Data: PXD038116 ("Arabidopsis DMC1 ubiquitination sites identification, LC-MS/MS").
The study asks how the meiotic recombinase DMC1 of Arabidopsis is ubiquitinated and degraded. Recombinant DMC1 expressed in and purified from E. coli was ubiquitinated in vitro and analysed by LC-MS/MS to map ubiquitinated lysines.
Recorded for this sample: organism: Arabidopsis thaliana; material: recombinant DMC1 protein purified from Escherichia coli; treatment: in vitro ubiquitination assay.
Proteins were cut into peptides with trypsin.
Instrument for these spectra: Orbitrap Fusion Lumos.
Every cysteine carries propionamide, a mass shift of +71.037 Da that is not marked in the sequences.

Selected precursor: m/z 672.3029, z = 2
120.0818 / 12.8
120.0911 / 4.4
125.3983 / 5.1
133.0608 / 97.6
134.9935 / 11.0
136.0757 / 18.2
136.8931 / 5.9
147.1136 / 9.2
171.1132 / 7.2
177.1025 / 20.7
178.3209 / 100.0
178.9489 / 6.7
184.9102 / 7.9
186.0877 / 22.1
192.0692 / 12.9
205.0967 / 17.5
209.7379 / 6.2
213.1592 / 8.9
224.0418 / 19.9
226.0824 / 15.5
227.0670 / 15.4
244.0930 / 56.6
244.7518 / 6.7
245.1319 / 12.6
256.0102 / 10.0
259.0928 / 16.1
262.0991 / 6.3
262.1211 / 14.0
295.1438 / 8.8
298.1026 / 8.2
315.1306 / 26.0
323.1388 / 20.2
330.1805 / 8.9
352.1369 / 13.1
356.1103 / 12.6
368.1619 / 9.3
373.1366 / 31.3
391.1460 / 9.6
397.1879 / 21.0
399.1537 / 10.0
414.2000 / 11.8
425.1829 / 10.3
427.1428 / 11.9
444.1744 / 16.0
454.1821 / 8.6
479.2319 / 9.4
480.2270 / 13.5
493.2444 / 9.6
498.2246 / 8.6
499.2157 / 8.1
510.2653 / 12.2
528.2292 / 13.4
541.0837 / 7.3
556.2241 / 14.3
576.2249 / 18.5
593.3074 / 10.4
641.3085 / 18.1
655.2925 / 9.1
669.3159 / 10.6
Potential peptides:
1. GFGYMLVANEEN (confidence 99%)
Modifications: none; Elemental formula: C59H86N14O20S; Monoisotopic mass: 1342.5864 Da; Share of listed intensity explained: 48%; Observed mass: 1342.591 Da; Order taken from the database: G1-F2, A8-N9
Fragment ions: y1 at 133.06, y2 at 262.10, y3 at 391.15, y5 at 576.22, b2 at 205.10, b3 at 262.12, b4 at 425.18, b5 at 556.22, b6 at 669.32, y2-H2O at 244.09, y3-H2O at 373.14, a2 at 177.10, a4 at 397.19, a5 at 528.23, a6 at 641.31, int(ANE) at 315.13, int(FGY) at 368.16, int(VANE) at 414.20, int(ANEE) at 444.17, imm(F) at 120.08, imm(Y) at 136.08